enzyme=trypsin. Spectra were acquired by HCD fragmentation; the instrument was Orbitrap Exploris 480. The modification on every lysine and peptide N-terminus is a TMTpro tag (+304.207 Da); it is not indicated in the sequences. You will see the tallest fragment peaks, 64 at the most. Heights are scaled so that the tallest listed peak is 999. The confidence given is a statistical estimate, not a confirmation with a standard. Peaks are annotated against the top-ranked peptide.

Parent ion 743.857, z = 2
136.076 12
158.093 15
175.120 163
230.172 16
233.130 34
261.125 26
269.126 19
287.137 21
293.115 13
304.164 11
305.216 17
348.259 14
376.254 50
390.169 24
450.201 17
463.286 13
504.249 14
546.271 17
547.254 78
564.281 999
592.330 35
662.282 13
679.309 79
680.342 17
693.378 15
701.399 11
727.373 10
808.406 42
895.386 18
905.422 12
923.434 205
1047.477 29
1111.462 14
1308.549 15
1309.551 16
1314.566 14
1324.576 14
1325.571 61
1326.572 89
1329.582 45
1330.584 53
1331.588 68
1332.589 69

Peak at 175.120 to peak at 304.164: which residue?
The gap is 129.044, which matches glutamate (E), residue mass 129.043.

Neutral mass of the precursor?
Using (m/z − 1.00728) × 2, the mass is 1485.699 Da.

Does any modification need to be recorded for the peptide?
Nope.

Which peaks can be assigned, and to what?
564.281 is y4+ | 923.434 is b6+ | 175.120 is y1+ | 679.309 is y5+ | 547.254 is y4-NH3+ | 376.254 is b1+ | 808.406 is b5+ | 592.330 is b3+ | 233.130 is internal PY-CO | 261.125 is internal PY | 390.169 is internal PYE | 287.137 is y2-NH3+ | 895.386 is y7+ | 450.201 is y3-NH3+ | 305.216 is tag ion | 546.271 is y4-H2O+ | 158.093 is y1-NH3+ | 693.378 is b4+ | 1111.462 is y9+ | 348.259 is a1+ | 293.115 is internal YE | 463.286 is b2+ | 662.282 is y5-NH3+ | 136.076 is immonium Y | 905.422 is b6-H2O+ | 304.164 is y2+

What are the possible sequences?
ASETDDPYER
How sure: firm
Alternatives: none

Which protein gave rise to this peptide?
Oxysterol-binding protein-related protein 6 (Osbpl6, Q8BXR9), residues 640 to 649.